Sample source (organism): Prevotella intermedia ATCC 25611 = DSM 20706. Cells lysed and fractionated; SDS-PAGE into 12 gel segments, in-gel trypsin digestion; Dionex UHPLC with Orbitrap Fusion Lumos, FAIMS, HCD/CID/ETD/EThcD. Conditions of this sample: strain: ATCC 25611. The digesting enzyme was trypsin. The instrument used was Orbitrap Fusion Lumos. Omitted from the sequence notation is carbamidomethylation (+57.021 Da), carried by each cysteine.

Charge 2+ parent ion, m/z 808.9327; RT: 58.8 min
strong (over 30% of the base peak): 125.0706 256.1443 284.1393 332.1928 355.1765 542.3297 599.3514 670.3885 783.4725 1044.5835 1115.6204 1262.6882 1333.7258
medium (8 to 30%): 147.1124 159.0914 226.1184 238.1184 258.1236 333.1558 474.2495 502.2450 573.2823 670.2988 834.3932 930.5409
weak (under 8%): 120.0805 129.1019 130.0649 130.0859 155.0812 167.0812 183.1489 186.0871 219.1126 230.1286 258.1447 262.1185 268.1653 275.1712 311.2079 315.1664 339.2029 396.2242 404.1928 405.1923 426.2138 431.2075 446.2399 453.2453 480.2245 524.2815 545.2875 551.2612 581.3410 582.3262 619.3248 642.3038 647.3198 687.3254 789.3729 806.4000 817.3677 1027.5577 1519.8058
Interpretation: PWAFANFIAGPIGQK
Probability correct: 99%
Lower-ranked matches: none
Monoisotopic mass: 1615.8511 Da
Cleavage: one end was not made by the enzyme
Order not fixed by the main ion series: P11-I12
Peak identities:
mz,ion
147.1124,y1
275.1712,y2
332.1928,y3
542.3297,y5
599.3514,y6
670.3885,y7
783.4725,y8
930.5409,y9
1044.5835,y10
1115.6204,y11
1262.6882,y12
1333.7258,y13
1519.8058,y14
284.1393,b2
355.1765,b3
502.2450,b4
573.2823,b5
687.3254,b6
834.3932,b7
129.1019,y1-H2O
130.0859,y1-NH3
258.1447,y2-NH3
315.1664,y3-NH3
582.3262,y6-NH3
1027.5577,y10-NH3
670.2988,b6-NH3
817.3677,b7-NH3
256.1443,a2
474.2495,a4
545.2875,a5
806.4000,a7
155.0812,int GP
186.0871,int AN
219.1126,int AF
226.1184,int AGP
230.1286,int WA-CO
258.1236,int WA
262.1185,int NF
268.1653,int GPI
333.1558,int FAN
339.2029,int IAGP
396.2242,int PIGQ
404.1928,int AFAN
405.1923,int WAF
446.2399,int ANFI
480.2245,int FANF
120.0805,imm(F)
159.0914,imm(W)